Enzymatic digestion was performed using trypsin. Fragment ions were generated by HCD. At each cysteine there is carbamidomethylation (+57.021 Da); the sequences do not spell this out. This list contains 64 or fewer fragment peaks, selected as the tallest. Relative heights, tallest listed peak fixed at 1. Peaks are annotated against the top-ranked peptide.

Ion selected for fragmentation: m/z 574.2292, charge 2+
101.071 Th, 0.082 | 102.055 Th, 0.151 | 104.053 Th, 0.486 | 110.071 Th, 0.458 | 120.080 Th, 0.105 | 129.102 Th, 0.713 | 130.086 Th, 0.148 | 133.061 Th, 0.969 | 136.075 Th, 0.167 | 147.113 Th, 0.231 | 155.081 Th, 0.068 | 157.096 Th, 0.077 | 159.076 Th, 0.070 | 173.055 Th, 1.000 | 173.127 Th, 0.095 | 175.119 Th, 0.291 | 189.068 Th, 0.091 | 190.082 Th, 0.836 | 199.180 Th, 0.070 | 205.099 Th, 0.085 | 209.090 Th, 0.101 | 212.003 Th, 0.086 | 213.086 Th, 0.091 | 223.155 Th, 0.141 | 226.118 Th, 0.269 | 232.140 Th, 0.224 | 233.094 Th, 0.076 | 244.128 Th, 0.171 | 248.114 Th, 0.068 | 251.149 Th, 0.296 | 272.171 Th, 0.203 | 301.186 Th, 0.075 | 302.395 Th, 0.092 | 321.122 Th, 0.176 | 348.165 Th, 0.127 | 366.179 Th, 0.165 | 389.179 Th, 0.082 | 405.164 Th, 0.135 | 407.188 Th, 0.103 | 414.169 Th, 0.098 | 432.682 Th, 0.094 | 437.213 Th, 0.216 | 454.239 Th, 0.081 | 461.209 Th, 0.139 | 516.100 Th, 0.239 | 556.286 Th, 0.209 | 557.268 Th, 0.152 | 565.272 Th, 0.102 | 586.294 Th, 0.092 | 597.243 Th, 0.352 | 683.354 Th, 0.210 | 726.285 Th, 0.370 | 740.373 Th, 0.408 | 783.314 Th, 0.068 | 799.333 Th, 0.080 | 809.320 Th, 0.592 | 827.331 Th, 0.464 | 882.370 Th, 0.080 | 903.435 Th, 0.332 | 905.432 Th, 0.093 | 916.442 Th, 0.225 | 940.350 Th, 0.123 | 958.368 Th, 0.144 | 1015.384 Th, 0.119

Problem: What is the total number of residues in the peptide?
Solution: Length: 10 residues.

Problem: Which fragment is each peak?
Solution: y1 +N 133.061 | y2 +G 190.082 | y3 +M 321.122 | b2 +HL 251.149 | b3 +D 366.179 | b4 +A 437.213 | b5 +C 597.243 | b6 +E 726.285 | b7 +T 827.331 | b7++ 414.169 | b8 +M 958.368 | b9 +G 1015.384 | y2-NH3 173.055 | b3-H2O 348.165 | b7-H2O 809.320 | b7-H2O++ 405.164 | b8-H2O 940.350 | a2 223.155 | a7 799.333 | internal MG 189.068 | internal TM-CO 205.099 | internal TM 233.094 | immonium E 102.055 | immonium M 104.053 | immonium H 110.071

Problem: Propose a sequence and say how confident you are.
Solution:
- HLDACETMGN 99%

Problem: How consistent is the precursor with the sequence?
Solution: Using the theoretical m/z of 574.2290, one obtains an error of +0.4 ppm.

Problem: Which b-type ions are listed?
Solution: b2, b3, b4, b5, b6, b7, b8 and b9.

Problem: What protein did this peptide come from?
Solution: Plasma membrane calcium-transporting ATPase 2 (Atp2b2, Q9R0K7, Mus musculus), residues 438 to 447 (other genes whose proteins hold it: 8).

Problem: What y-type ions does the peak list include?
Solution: y1, y2 and y3.